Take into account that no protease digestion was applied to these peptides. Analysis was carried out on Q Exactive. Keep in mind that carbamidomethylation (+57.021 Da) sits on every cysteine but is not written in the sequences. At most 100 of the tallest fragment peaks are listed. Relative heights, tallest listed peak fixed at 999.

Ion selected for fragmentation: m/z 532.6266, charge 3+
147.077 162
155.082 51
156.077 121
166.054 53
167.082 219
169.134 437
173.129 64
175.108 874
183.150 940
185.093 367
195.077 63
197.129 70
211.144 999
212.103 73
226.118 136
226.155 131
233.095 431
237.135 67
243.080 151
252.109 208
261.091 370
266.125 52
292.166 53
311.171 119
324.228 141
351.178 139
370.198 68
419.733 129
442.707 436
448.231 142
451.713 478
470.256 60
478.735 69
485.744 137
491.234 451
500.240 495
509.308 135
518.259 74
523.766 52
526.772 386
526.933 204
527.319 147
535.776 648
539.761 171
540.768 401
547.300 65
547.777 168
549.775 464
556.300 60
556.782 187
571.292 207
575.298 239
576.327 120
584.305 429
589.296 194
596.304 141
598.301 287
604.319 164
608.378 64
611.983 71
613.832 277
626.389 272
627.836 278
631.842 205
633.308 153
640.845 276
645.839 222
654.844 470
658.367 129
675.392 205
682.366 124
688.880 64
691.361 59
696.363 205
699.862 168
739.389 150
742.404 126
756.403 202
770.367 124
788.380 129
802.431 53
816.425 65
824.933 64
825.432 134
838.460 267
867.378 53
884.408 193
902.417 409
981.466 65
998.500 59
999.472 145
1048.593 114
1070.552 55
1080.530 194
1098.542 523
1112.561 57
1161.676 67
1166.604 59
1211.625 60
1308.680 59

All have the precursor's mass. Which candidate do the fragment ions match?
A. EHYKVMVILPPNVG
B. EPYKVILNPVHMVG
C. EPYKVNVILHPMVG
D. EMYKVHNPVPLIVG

Choose D, EMYKVHNPVPLIVG. Match counts for b and y ions: 2 for A, 2 for B, 2 for C and 12 for D.

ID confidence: 0.99
Peak assignments:
  175.11 y2
  1098.54 b9
  500.24 b8(2+)
  451.71 b7(2+)
  654.84 b11(2+)
  549.78 b9(2+)
  491.23 b8-H2O(2+)
  442.71 b7-H2O(2+)
  233.10 a2
  902.42 b7
  540.77 b9-H2O(2+)
  261.09 b2
  598.30 b10(2+)
  645.84 b11-H2O(2+)
  1080.53 b9-H2O
  589.30 b10-H2O(2+)
  884.41 b7-H2O
  633.31 b5-H2O
  243.08 b2-H2O
  999.47 b8
  448.23 int(VHNP)
  324.23 int(PLI)
  351.18 int(VHN)
  788.38 b6
  770.37 b6-H2O
  311.17 int(NPV)
  981.47 b8-H2O
  1308.68 b11
  1070.55 a9